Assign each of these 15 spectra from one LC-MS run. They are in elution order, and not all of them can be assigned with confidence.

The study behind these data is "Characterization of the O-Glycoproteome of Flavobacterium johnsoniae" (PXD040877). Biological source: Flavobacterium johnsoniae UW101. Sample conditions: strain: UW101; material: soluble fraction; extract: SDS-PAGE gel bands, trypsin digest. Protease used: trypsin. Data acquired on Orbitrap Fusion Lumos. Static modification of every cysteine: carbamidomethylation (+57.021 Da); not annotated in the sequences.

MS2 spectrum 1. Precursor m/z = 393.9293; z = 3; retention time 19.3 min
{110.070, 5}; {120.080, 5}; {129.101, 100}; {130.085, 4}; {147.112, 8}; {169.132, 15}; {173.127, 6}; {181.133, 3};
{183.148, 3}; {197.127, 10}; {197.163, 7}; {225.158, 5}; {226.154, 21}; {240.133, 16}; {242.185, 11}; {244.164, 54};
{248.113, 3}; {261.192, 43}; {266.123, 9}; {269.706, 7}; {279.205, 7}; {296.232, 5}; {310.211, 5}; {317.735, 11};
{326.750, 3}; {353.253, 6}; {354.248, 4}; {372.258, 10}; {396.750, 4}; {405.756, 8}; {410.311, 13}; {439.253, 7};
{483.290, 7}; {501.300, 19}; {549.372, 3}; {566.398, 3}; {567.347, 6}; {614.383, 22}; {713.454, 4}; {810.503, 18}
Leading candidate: KLKPVIEKPK (99%)
Protein: DNA mismatch repair protein MutS domain protein (Fjoh_2913, A5FFT2)
Identified fragments:
ion	m/z
y1-H2O	129.101
y2	244.164
y5	614.383
y2-H2O	226.154
y4	501.300
y7	810.503
b2	242.185
y3	372.258
y7(2+)	405.756
y1	147.112
int(PVIE)	439.253
y4-H2O	483.290
int(PVIEK)	567.347
b3-NH3	353.253
int(PVI)	310.211
b2-NH3	225.158
y7-H2O(2+)	396.750
y1-NH3	130.085
y6	713.454
y3-H2O	354.248
b5	566.398
b5-NH3	549.372

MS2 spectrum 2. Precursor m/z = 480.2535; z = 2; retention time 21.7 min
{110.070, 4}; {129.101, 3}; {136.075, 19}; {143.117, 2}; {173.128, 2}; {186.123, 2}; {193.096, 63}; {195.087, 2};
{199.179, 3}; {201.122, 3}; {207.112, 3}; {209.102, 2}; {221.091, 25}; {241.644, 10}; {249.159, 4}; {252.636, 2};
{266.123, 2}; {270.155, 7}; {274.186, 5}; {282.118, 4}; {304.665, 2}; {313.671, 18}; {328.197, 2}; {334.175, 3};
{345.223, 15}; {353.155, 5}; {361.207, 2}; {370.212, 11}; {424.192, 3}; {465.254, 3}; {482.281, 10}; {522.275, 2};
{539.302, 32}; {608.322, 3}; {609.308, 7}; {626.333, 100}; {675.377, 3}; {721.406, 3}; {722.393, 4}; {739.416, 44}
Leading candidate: GYLSGHAAR[Dimethyl] (90%)
Protein: Phosphoribosylaminoimidazole-succinocarboxamide synthase (purC, A5FGB9)
Identified fragments:
ion	m/z
y6	626.333
a2	193.096
y7	739.416
y5	539.302
b2	221.091
immonium Y	136.075
y6(2+)	313.671
y3	345.223
y7(2+)	370.212
y4	482.281
y4(2+)	241.644
y5(2+)	270.155
y6-NH3	609.308
int(SGHA)	353.155
y2	274.186
int(SGH)	282.118
immonium H	110.070
y7-NH3	722.393
int(LS)	201.122
b3	334.175
y7-H2O	721.406
y4-NH3	465.254
y6-H2O	608.322
y1-NH3	186.123
int(LS-CO)	173.128
int(GH)	195.087
y3-NH3	328.197
y5-NH3	522.275
int(GHA)	266.123
y7-H2O(2+)	361.207
int(HA)	209.102
y6-H2O(2+)	304.665

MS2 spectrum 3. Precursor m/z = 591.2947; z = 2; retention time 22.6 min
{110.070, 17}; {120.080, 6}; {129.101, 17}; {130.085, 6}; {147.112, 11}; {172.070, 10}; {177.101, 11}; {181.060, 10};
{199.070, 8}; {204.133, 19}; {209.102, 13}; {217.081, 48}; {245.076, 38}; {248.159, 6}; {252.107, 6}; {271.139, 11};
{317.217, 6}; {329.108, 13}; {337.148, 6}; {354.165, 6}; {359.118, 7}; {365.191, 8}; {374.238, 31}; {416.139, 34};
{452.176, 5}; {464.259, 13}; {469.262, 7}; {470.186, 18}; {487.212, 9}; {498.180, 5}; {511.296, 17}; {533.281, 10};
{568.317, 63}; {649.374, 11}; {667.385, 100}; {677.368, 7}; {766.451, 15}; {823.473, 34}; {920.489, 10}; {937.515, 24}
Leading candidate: DENGVVGHGLGK (99%)
Protein: Small ribosomal subunit protein uS5 (rpsE, A5FN04)
Identified fragments:
ion	m/z
y7	667.385
y6	568.317
a2	217.081
b2	245.076
b4	416.139
y9	823.473
y4	374.238
y10	937.515
y2	204.133
y5	511.296
immonium H	110.070
y1-H2O	129.101
y8	766.451
y1	147.112
int(NGV)	271.139
int(NG)	172.070
y10-NH3	920.489
int(GHGL)	365.191
b3	359.118
y10(2+)	469.262
y3	317.217
int(GHG)	252.107
y1-NH3	130.085
b5-NH3	498.180

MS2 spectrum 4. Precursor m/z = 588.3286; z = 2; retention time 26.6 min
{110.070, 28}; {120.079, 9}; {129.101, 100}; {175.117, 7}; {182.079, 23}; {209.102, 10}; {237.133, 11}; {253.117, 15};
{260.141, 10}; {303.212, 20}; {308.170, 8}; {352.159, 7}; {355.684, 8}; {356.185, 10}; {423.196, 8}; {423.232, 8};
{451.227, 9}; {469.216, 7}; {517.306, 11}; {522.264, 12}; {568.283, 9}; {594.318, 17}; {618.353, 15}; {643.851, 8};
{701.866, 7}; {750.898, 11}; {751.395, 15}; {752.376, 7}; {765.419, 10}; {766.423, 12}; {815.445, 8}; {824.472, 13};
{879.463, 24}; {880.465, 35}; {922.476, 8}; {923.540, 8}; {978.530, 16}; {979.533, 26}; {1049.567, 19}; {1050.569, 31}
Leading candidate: KKPWGQVVAY (70%)
Identified fragments:
ion	m/z
y1	182.079
y2	253.117
b7	824.472
b8	923.540

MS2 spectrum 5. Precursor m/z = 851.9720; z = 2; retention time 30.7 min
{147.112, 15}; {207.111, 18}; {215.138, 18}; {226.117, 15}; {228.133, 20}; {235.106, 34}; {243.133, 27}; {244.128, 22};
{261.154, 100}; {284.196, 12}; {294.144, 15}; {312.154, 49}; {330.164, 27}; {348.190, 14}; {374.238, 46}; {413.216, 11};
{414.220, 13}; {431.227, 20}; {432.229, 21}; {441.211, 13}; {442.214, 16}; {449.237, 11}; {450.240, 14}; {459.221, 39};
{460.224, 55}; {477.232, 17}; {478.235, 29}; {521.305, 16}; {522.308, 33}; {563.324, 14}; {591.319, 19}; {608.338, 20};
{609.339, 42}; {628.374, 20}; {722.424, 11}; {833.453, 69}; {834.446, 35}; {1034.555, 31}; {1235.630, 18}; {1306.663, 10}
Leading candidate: IGLLASNPELYSNK[Dimethyl]R (30%) or IGLLASNPELYSNKR[Dimethyl] (5%)
Identified fragments, assuming the first:
ion	m/z
y8	1034.555
y10	1235.630
b3	284.196
y11	1306.663

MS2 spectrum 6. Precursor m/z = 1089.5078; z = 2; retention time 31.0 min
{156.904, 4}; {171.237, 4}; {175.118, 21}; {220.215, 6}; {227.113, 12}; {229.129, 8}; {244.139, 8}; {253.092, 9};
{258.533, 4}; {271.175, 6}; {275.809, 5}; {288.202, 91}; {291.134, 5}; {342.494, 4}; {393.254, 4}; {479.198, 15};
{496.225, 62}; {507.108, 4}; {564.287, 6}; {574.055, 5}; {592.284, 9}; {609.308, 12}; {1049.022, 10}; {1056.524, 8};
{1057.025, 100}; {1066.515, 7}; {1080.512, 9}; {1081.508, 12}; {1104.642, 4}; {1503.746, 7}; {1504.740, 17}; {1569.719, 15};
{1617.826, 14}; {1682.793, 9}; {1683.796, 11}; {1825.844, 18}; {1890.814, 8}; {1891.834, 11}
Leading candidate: SRHDLPNYETIASAGM[Dioxidation]DLR (35%)
Identified fragments:
ion	m/z
y2	288.202
b4	496.225
y1	175.118
b4-NH3	479.198
y14	1569.719
b2-NH3	227.113
b5	609.308
y15 isotope	1683.796
y15	1682.793
p-H2O(2+)	1080.512
int(HD)	253.092
b5-NH3	592.284
b17	1890.814
b2	244.139
y10	1066.515
y2-NH3	271.175

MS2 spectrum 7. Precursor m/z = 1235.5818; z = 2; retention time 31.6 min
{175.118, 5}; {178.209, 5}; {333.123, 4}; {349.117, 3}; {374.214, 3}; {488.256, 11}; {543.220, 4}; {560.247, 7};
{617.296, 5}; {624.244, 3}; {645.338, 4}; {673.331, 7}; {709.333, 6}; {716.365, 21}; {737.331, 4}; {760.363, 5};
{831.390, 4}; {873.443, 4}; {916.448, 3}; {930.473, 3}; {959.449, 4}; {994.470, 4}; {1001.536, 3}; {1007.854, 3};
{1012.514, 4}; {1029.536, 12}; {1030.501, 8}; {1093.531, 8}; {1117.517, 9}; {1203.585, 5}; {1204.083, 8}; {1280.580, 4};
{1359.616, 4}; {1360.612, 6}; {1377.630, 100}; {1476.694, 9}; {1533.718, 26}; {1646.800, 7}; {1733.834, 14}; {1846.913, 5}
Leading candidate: KM[Dioxidation]NAM[Oxidation]ISLGVPYSAQDVENAQR (80%)
Identified fragments:
ion	m/z
y12	1377.630
y14	1533.718
y6	716.365
y16	1733.834
b10-CH4SO	1029.536
y4	488.256
y13	1476.694
y10	1117.517
p-CH4SO(2+) isotope	1204.083
b10	1093.531
b6-CH4SO	673.331
b5-CH4SO	560.247
y15	1646.800
y12-NH3	1360.612
a6	709.333
b7-CH4SO	760.363
y5	617.296
y1	175.118
y17	1846.913
p-CH4SO(2+)	1203.585
b6	737.331
y12-H2O	1359.616
b9	994.470
y7	831.390
y11	1280.580
y8	959.449
b8-CH4SO	873.443
int(NAM[Oxidation])	333.123
int(M[Dioxidation]NA)	349.117
y3	374.214
b5	624.244

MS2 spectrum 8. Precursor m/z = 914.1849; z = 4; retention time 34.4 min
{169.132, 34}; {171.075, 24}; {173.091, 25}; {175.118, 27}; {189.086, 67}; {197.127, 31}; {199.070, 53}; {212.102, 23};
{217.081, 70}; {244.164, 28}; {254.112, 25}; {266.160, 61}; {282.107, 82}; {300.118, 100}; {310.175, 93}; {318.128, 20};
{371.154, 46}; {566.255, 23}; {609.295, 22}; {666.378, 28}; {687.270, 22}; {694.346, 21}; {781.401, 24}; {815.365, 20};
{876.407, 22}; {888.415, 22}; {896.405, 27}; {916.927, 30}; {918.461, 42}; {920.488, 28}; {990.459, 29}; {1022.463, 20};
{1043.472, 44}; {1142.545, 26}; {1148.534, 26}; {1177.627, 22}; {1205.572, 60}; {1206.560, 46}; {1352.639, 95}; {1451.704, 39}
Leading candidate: DTTAAEDIHKPVISSNYDMLVFGTEHDKLDYK with an M+1 precursor (65%) or DTTAAEDIHKPVISSN[Deamidated]YDMLVFGTEHDKLDYK (25%)
Protein: (P)ppGpp synthetase I, SpoT/RelA (Fjoh_2223, A5FHR5)
Identified fragments, assuming the first:
ion	m/z
b3-H2O	300.118
y11	1352.639
y2	310.175
b2	217.081
a2	189.086
int(HK)	266.160
y10	1205.572
b2-H2O	199.070
b4-H2O	371.154
y7	918.461
y12	1451.704
int(PV-CO)	169.132
int(PV)	197.127
y5	666.378
b21-NH3(2+)	1142.545
int(TA)	173.091
y6	781.401
b3	318.128

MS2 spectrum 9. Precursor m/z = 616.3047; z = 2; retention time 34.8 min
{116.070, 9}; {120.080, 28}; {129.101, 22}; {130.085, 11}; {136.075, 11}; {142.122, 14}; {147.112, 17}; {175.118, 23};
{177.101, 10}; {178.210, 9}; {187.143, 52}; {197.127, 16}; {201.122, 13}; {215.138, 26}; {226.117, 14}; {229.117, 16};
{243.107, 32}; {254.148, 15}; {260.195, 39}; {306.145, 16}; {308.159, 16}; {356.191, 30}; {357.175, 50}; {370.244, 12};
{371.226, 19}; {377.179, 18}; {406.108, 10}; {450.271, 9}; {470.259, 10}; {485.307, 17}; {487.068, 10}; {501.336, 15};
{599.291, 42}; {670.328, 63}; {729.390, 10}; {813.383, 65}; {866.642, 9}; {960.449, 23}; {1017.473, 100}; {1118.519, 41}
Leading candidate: ITGFE[Methyl]AGYGFR (90%)
Protein: SusC-like TonB-dependent receptor (Fjoh_0736, A5FLZ8)
Identified fragments:
ion	m/z
y9	1017.473
y7	813.383
y6	670.328
a2	187.143
y5	599.291
y10	1118.519
immonium F	120.080
b2	215.138
y8	960.449
y1	175.118
b2-H2O	197.127
int(TGF)	306.145
b3-H2O	254.148
immonium Y	136.075

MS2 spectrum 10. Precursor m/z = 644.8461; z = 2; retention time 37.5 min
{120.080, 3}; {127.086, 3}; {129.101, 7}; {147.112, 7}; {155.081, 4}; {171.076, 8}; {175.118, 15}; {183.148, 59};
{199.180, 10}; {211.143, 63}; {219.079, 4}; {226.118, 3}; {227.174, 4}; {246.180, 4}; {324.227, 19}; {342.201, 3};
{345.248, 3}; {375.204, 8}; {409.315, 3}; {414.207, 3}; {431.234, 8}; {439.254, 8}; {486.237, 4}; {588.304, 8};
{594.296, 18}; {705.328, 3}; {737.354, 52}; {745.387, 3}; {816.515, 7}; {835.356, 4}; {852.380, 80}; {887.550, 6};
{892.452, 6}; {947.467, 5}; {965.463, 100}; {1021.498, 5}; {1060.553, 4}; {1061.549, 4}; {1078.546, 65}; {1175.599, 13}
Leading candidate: LPLLDE[Methyl]YNAAR (90%)
Protein: DegT/DnrJ/EryC1/StrS aminotransferase (Fjoh_1727, A5FJ51)
Identified fragments:
ion	m/z
y8	965.463
y7	852.380
y9	1078.546
b2	211.143
a2	183.148
y6	737.354
b3	324.227
y5	594.296
y1	175.118
y10	1175.599
int(LL-CO)	199.180
y10(2+)	588.304
y4	431.234
int(PLLD)	439.254
int(LL)	227.174
y7-NH3	835.356
int(LLD)	342.201
y4-NH3	414.207

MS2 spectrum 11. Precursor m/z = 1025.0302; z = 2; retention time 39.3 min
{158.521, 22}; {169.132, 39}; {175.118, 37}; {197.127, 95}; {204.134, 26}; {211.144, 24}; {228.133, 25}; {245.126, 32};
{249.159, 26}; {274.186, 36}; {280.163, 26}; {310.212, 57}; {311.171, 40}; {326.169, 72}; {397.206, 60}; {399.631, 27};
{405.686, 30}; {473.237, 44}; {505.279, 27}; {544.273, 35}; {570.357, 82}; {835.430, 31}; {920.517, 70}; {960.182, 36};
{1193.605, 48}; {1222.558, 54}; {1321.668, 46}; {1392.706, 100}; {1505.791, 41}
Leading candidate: FPLDAIAQGTDK[Dimethyl]EFIEAR (25%)
Identified fragments:
ion	m/z
y12	1392.706
int(PLD)	326.169
y7	920.517
int(PLDA)	397.206
y10	1193.605
y11	1321.668
b4	473.237
y13	1505.791
y1	175.118
b5	544.273
b2	245.126

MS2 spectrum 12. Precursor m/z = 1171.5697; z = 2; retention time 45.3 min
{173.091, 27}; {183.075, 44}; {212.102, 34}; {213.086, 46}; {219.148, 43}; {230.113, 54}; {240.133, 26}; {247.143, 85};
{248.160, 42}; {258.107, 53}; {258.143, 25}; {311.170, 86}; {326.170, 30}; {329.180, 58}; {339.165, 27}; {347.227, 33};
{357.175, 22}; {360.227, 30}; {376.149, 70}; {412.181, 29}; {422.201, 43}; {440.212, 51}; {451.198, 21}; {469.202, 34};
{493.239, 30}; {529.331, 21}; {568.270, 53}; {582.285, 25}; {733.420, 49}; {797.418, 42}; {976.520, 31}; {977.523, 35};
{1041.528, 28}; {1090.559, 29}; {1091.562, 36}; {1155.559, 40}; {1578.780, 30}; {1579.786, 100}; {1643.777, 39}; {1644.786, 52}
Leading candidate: EAGVTAGLPDYIN[Deamidated]GWGFM[Oxidation]VVTK (85%)
Protein: RagB/SusD domain protein (Fjoh_1561, A5FJL9)
Identified fragments:
ion	m/z
int(PDY)	376.149
a4	329.180
a3	230.113
b7-H2O	568.270
b3	258.107
y14 isotope	1644.786
b5-H2O	440.212
y7-CH4SO	733.420
b2-H2O	183.075
y7	797.418
y2	248.160
y14	1643.777
y9-CH4SO isotope	977.523
y3	347.227
y9-CH4SO	976.520
int(LPD)	326.170
b4-H2O	339.165
a2	173.091
int(GVT-H2O)	240.133
int(GVT)	258.143
b4	357.175
int(GFM[Oxidation]V)	451.198
y5-CH4SO	529.331

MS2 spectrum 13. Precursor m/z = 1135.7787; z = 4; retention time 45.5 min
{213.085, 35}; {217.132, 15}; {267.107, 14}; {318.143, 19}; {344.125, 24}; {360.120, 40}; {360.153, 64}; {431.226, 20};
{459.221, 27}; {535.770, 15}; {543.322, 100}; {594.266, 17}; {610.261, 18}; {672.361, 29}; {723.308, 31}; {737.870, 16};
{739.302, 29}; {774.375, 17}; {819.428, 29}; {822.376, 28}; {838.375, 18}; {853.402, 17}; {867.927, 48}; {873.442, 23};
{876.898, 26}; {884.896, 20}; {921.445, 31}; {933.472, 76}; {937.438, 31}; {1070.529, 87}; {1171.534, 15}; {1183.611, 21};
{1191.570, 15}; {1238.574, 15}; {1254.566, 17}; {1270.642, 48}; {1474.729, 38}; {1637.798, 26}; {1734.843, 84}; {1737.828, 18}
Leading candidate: [Delta:H(2)C(2)]-EGM[Oxidation]IHEVVYATHPFDVVGWDGYNFPYGFSIHNFEPITGR (70%) or [Delta:H(2)C(2)]-EGMIHEVVYATHPFDVVGW[Oxidation]DGYNFPYGFSIHNFEPITGR (15%)
Protein: Homogentisate 1,2-dioxygenase (Fjoh_0728, A5FM05)
Identified fragments, assuming the first:
ion	m/z
y5	543.322
y9	1070.529
y15	1734.843
y8	933.472
int(PFD)	360.153
y15(2+)	867.927
y11	1270.642
b3	360.120
y13	1474.729
b2	213.085
b8	937.438
b6	739.302
y7	819.428
y6	672.361
int(PFDV)	459.221
y14	1637.798
b8-CH4SO	873.442
y10	1183.611
b15(2+)	884.896
int(GM[Oxidation]I)	318.143
b5	610.261
b7	838.375
b11-H2O	1254.566
b7-CH4SO	774.375
y13(2+)	737.870
b10	1171.534
y9(2+)	535.770
int(HE)	267.107

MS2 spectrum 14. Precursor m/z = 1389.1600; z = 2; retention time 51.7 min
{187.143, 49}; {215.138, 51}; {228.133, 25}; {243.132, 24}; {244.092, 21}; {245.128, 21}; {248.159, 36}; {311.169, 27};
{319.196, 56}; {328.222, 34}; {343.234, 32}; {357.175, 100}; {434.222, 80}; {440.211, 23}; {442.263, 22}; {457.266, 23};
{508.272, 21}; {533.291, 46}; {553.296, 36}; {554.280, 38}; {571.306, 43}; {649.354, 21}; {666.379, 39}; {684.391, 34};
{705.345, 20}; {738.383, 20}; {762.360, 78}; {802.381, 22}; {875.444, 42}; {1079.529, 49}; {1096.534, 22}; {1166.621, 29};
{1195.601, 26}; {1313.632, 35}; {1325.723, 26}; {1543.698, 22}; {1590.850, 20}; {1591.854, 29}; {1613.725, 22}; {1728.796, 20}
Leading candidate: TILENIMVSYAGGDSFGFLGGDVN[Deamidated]ATK (99%)
Protein: T9SS C-terminal target domain-containing protein (Fjoh_0983, A5FL97)
Identified fragments:
ion	m/z
int(LEN)	357.175
y4	434.222
y8	762.360
y3	319.196
b2	215.138
y11	1079.529
a2	187.143
y5	533.291
b5	571.306
y9	875.444
b6-H2O	666.379
b5-NH3	554.280
y2	248.159
b5-H2O	553.296
y13	1313.632
b6	684.391
b3	328.222
int(NI)	228.133
int(LE)	243.132
b4	457.266
y17	1613.725
int(EN)	244.092
y7	705.345

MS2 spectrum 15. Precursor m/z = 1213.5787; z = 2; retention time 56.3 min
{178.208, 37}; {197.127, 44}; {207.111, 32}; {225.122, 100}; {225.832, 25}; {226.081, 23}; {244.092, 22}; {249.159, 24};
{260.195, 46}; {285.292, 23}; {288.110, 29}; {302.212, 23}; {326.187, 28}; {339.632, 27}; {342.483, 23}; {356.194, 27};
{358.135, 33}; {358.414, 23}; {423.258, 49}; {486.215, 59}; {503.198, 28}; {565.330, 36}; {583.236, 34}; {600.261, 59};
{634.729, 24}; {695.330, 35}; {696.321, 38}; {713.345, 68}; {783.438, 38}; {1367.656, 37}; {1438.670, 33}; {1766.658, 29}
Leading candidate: [Acetyl]-ISNENIQFYETFDAFAAYLK (35%)
Identified fragments:
ion	m/z
b2-H2O	225.122
b6	713.345
b5	600.261
b4	486.215
y3	423.258
y2	260.195
y7	783.438
b6-NH3	696.321
y5	565.330
b6-H2O	695.330
b5-NH3	583.236
y12	1438.670
int(NEN)	358.135
int(NIQ)	356.194
int(NE-H2O)	226.081
int(NE)	244.092